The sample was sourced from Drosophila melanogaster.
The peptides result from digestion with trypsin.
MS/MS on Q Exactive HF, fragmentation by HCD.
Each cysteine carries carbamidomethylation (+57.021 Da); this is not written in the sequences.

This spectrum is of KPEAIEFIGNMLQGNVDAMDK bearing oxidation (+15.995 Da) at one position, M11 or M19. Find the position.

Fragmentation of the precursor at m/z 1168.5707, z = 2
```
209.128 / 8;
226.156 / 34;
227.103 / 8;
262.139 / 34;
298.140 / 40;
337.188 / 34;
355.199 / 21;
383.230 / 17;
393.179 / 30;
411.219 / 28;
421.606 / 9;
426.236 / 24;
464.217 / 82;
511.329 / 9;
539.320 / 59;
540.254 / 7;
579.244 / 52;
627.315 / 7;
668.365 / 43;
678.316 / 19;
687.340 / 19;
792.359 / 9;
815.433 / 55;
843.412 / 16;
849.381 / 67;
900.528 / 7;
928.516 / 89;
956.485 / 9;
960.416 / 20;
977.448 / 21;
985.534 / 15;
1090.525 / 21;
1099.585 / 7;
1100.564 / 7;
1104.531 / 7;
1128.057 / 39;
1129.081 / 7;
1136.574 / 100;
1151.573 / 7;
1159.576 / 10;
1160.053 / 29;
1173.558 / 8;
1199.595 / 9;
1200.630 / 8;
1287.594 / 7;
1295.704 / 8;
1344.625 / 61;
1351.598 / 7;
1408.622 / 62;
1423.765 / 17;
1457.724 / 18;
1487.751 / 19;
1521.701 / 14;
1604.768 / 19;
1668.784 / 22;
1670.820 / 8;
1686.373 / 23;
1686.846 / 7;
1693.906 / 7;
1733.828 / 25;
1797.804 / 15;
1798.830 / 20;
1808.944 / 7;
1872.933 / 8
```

Assigned site M11: KPEAIEFIGNM(+15.99)LQGNVDAMDK. The ions y4 at 464.217, y5 at 579.244 and y8 at 849.381 fit M11 and not M19.

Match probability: 99%
Assignments:
262.139: y2
393.179: y3
464.217: y4
579.244: y5
678.316: y6
792.359: y7
849.381: y8
977.448: y9
1090.525: y10
1351.598: y12
1408.622: y13
1521.701: y14
1668.784: y15
1797.804: y16
1104.531: y20(2+)
226.156: b2
355.199: b3
426.236: b4
539.320: b5
668.365: b6
815.433: b7
928.516: b8
985.534: b9
1099.585: b10
1487.751: b13
1872.933: b17
960.416: y9-NH3
1173.558: y11-CH4SO
1344.625: y13-CH4SO
1604.768: y15-CH4SO
1733.828: y16-CH4SO
209.128: b2-NH3
337.188: b3-H2O
1295.704: b12-CH4SO
1423.765: b13-CH4SO
1693.906: b16-CH4SO
511.329: a5
900.528: a8
1136.574: p-CH4SO(2+)
1159.576: p-H2O(2+)
1160.053: p-NH3(2+)
227.103: int. PE
298.140: int. PEA
687.340: int. PEAIEF